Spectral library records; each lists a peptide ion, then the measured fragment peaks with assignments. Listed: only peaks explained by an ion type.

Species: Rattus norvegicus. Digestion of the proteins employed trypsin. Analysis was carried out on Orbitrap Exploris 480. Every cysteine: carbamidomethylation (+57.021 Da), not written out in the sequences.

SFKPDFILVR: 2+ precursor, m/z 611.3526
    120.081[22] "immonium F"
    175.119[18] "y1"
    207.113[21] "a2"
    360.155[5] "internal PDF"
    494.303[10] "y8²⁺"
    647.424[20] "y5"
    762.453[6] "y6"
    859.503[100] "y7"
    987.599[7] "y8"
Posterior probability: 0.99